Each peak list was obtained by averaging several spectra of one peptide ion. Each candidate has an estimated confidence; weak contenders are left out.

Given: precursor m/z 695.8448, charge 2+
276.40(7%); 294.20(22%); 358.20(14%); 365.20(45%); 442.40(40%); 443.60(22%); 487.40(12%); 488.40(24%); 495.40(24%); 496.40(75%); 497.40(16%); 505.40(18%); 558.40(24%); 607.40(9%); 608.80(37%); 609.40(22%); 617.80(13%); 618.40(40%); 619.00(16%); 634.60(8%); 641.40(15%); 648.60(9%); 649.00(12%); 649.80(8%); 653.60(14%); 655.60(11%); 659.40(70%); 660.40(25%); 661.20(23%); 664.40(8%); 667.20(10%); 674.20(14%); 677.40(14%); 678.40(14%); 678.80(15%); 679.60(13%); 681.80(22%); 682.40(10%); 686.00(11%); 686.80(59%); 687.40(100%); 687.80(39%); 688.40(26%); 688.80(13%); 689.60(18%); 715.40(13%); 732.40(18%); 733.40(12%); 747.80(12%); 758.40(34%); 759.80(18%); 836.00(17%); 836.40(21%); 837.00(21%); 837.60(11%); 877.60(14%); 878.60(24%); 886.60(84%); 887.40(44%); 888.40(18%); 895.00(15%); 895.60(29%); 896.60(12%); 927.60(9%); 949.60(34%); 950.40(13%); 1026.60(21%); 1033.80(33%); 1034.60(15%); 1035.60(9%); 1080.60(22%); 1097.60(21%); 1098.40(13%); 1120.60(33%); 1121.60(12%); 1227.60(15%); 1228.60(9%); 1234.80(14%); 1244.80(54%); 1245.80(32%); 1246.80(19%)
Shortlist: {"GVNSFQVYMAFK": 0.99}
Mods: none
Backbone bonds with an ion: 10 of 11
Source protein: Dihydropyrimidinase-related protein 3 (dpysl3, Q52PJ5)
Species: Danio rerio
Marked peaks:
276.40,y(2)-H2O
294.20,y(2)
358.20,b(4)
365.20,y(3)
487.40,b(5)-H2O
488.40,b(5)-NH3
496.40,y(4)
497.40,y(4) M+1
505.40,b(5)
641.40,y(5)-H2O
659.40,y(5)
660.40,y(5) M+1
686.80,precursor-H2O^2
715.40,b(7)-NH3
732.40,b(7)
758.40,y(6)
877.60,b(8)-H2O
878.60,b(8)-NH3
886.60,y(7)
887.40,y(7) M+1
895.60,b(8)
896.60,b(8) M+1
1026.60,b(9)
1033.80,y(8)
1080.60,b(10)-NH3
1097.60,b(10)
1098.40,b(10) M+1
1120.60,y(9)
1121.60,y(9) M+1
1227.60,b(11)-NH3
1228.60,b(11)-NH3 M+1
1234.80,y(10)
1244.80,b(11)
1245.80,b(11) M+1

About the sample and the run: The material is from Danio rerio. The peptide ions were fragmented by CID. Fragment m/z values are accurate only to about 0.5.